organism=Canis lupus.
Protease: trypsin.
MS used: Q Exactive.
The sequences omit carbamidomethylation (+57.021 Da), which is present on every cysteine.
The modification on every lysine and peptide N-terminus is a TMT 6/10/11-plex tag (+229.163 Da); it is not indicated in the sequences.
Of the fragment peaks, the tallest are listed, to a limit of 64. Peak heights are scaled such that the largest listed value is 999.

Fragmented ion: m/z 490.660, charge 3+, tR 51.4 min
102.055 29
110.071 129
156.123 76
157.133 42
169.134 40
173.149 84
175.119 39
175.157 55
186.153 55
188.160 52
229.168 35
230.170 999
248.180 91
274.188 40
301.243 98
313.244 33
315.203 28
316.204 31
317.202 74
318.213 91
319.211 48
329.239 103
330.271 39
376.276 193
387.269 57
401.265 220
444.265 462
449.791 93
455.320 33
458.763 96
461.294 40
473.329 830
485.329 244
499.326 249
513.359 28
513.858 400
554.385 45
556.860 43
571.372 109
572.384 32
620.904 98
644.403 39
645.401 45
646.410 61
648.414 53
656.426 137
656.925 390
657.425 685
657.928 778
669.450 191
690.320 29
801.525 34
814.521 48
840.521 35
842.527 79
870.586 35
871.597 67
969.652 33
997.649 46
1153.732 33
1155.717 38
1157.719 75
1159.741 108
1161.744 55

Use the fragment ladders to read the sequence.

The precursor is at m/z 490.660, its charge is 3+, and its neutral mass is 1468.958 Da.

y ions, from the C-terminus, starting at water plus a proton (19.018):
y1 376.276: +357.258 = K(+229.16)
y2 473.329: +97.053 = P
y4 669.450: +196.121 = a gap that may be P + V (this step gives no order)
Last y -> MH+ (whole peptide): 800.52 = a stretch that the mass alone does not identify

b fragments, read from the N-terminus, starting with one proton (1.007):
b1 329.239: +328.232 = V with the terminal +229.16
b2 444.265: +115.026 = D
b3 801.525: +357.260 = K(+229.16)
b5 997.649: +196.124 = a gap that may be P + V (this step gives no order)
Last b -> MH+ - H2O (whole peptide): 454.31 = a gap that may be K(+229.16) + P (this step gives no order)

These steps get as far as VDK<196.124>PK, leaving the gaps open.

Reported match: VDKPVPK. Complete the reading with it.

196.124 Da is PV, whose residues add up to 196.121.
Calculated mass 1468.959 Da; observed 1468.958 Da.

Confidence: confident, 99%
Fragment annotation: 230.170 = tag ion | 301.243 = a1 | 329.239 = b1 | 376.276 = y1 | 401.265 = b3(2+) | 444.265 = b2 | 449.791 = b4(2+) | 455.320 = y2-H2O | 473.329 = y2 | 499.326 = b5(2+) | 513.858 = y5(2+) | 554.385 = y3-H2O | 571.372 = y6(2+) | 669.450 = y4 | 801.525 = b3 | 969.652 = a5 | 997.649 = b5